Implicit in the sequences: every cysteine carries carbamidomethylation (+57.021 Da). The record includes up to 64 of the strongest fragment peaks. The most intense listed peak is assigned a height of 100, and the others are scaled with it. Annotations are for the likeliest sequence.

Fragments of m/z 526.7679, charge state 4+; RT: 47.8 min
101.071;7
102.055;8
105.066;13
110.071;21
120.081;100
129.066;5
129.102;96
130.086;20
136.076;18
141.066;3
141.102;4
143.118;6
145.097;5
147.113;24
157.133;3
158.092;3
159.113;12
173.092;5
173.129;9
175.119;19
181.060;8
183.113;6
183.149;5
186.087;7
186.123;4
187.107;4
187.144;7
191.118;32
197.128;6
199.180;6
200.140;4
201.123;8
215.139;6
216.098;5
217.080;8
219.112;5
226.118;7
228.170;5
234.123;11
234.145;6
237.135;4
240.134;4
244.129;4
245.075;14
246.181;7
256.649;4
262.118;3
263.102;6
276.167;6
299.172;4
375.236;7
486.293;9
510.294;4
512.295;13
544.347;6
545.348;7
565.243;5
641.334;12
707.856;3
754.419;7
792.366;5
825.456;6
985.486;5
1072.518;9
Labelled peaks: y1 (175.119) | y2 (276.167) | y3 (375.236) | y4 (512.295) | y4^2 (256.649) | y5 (641.334) | y6 (754.419) | y7 (825.456) | y8 (985.486) | y9 (1072.518) | y12^2 (707.856) | b2 (219.112) | y1-NH3 (158.092) | a2 (191.118) | E immonium (102.055) | H immonium (110.071) | F immonium (120.081)
Plausible peptides:
1. AFDEVKVDKSCALEHVTR (confidence 99%)
Modified residues: only the fixed ones | Monoisotopic mass: 2103.0419 Da | Bond coverage: 11 of 17 | Source protein: Pleckstrin homology domain-containing family O member 2 (PLEKHO2, Q8TD55) | Location: 125-142 | Organism: Homo sapiens | Neutral mass: 2103.042 Da

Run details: Species: Homo sapiens. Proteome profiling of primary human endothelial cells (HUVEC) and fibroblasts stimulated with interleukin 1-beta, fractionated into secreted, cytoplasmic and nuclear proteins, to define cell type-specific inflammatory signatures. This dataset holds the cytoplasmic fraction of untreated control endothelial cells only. Conditions of this sample: strain: HUVEC (primary human umbilical vein endothelial cells); material: endothelial cells; extract: cytoplasmic protein fraction; treatment: untreated control; method: Q Exactive, data-dependent acquisition, label-free. enzyme=trypsin. Ions fragmented via HCD.